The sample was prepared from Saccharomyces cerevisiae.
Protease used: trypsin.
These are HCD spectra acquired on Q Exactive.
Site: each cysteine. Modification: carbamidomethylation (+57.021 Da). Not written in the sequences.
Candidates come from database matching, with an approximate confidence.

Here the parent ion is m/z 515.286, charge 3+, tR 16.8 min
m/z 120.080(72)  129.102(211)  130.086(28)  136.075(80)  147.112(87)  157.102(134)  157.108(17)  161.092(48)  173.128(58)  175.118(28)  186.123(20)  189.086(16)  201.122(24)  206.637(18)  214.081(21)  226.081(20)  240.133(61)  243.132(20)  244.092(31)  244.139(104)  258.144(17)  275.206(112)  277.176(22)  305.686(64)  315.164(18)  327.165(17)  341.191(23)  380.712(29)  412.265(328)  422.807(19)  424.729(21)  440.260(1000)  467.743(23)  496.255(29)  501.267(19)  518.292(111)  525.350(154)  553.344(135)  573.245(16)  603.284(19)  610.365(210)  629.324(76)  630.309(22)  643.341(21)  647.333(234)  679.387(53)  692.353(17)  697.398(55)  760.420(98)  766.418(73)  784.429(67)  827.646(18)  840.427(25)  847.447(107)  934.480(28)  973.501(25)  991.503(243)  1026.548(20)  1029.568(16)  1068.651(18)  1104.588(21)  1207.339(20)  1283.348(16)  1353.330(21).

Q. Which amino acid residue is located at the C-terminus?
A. That is lysine (K).

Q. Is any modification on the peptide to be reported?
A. None to report.

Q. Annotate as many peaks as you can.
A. 147.11: y1, 275.21: y2, 518.29: y4, 647.33: y5, 760.42: y6, 380.71: y6 2+, 847.45: y7, 934.48: y8, 467.74: y8 2+, 991.50: y9, 496.26: y9 2+, 1104.59: y10, 244.14: b2, 341.19: b3, 440.26: b4, 553.34: b5, 277.18: b5 2+, 610.37: b6, 305.69: b6 2+, 697.40: b7, 784.43: b8, 1026.55: b10, 129.10: y1-H2O, 130.09: y1-NH3, 501.27: y4-NH3, 629.32: y5-H2O, 630.31: y5-NH3, 315.16: y5-H2O 2+, 679.39: b7-H2O, 766.42: b8-H2O, 412.27: a4, 525.35: a5, 173.13: internal-SL-CO, 201.12: internal-SL, 226.08: internal-EN-H2O, 240.13: internal-EK-H2O, 243.13: internal-LE, 244.09: internal-EN, 258.14: internal-EK

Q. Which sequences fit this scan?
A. RSPVIGSSLENEKK
Confidence: 0.99

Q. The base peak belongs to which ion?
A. The ion b4 accounts for m/z 440.260: the first 4 residues (RSPV), charge 1+.

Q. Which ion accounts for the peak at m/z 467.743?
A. What appears at m/z 467.743 is y8 2+, namely the last 8 residues (SSLENEKK), charge 2+.

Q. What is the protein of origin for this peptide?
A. Purine-cytosine permease FCY2 (FCY2, P17064), residues 17 to 30.